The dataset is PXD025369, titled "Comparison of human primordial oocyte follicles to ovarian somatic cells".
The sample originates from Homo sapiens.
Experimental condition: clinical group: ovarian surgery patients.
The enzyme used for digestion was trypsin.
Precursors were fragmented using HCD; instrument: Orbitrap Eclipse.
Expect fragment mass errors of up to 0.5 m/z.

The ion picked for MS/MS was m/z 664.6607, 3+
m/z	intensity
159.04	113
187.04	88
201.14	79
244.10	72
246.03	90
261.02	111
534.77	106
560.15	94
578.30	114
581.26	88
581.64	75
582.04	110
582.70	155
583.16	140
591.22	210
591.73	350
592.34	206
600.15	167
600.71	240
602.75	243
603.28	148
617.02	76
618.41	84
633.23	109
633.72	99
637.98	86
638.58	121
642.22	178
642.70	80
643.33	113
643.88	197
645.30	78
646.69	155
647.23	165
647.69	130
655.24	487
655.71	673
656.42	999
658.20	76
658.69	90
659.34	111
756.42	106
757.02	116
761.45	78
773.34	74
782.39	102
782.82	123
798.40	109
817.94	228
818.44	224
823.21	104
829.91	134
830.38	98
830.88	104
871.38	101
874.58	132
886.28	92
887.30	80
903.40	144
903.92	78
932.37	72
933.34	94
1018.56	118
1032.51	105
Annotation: a2 at 159.04, b2 at 187.04, y2 at 244.10, y10++ or b5-H2O at 578.30, y11++ at 642.22, parent-H2O+++ at 658.69, y13++ at 756.42, y6 at 761.45, y14++ at 829.91, y7 at 874.58, y15++ at 903.40, y9 at 1018.56
Interpretation: GEM[+15.9949]M[+15.9949]DLQHGSLFLRTPK (very likely, 90%)
Backbone bonds with an ion: 8 of 16
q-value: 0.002
Source protein: L-lactate dehydrogenase A chain (LDHA, P00338)
Position in protein: 60-76
Precursor neutral mass: 1990.960 Da